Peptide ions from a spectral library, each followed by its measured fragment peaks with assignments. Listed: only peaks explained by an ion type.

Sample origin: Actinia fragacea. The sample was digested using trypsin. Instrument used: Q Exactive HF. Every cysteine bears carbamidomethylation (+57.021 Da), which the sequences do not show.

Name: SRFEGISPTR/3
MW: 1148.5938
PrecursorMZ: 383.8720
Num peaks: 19
102.055 14 Imm-E
112.087 8 Imm-R-NH3
120.081 100 Imm-F
158.092 11 y1-NH3
175.119 69 y1
187.113 33 y3++
227.114 14 b2-NH3
230.629 13 y4++
244.140 6 b2
276.166 17 y2
356.192 6 y3-NH3
373.218 76 y3
460.250 91 y4
492.256 7 a4
520.249 20 b4
549.278 16 a5
577.271 100 b5
662.361 29 a6
690.353 21 b6
Confidence: 0.99

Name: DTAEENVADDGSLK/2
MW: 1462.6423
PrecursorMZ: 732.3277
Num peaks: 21
129.102 26 y1-H2O
189.086 35 a2
199.070 48 b2-H2O
201.086 26 AE internal
201.123 13 SL internal
217.081 21 b2
260.196 11 y2
270.108 56 b3-H2O
288.117 17 b3
330.127 14 AEE internal
404.247 15 y4
519.273 27 y5
634.298 28 y6
705.338 100 y7
759.310 12 b7
804.401 22 y8
918.449 53 y9
1047.481 45 y10
1159.495 12 y11-NH3
1176.527 21 y11
1247.563 19 y12
Confidence: 0.99

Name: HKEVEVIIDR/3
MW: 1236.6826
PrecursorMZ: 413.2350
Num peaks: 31
102.055 12 Imm-E
110.071 29 Imm-H
112.087 3 Imm-R-NH3
158.092 6 y1-NH3
175.118 62 y1
185.164 18 VI-CO internal
201.123 6 EV-CO internal
213.160 8 VI internal
229.118 10 EV internal
247.639 6 b4++
248.150 5 b2-H2O
258.661 6 y4++
266.161 10 b2
273.118 12 y2-NH3
290.145 23 y2
312.160 6 b5++
361.695 7 b6++
377.192 10 b3-H2O
386.203 5 y3-NH3
395.202 8 b3
403.229 100 y3
476.259 6 b4-H2O
494.270 10 b4
516.313 89 y4
605.301 12 b5-H2O
615.380 27 y5
623.313 20 b5
694.391 3 a6
704.369 7 b6-H2O
722.381 22 b6
744.423 3 y6
Confidence: 0.99

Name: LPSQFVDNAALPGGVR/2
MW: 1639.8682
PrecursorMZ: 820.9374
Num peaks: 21
101.071 17 Imm-Q
175.118 21 y1
183.148 19 a2
211.143 14 b2
216.097 13 SQ internal
313.149 20 PSQ internal
460.217 18 PSQF internal
468.251 11 y5-NH3
485.281 100 y5
545.303 15 a5
559.282 15 PSQFV internal
573.302 10 b5
598.362 21 y6
669.402 42 y7
740.436 18 y8
812.417 12 parent-NH3++
854.476 35 y9
969.504 57 y10
1068.571 57 y11
1215.632 36 y12
1430.726 37 y14
Confidence: 0.90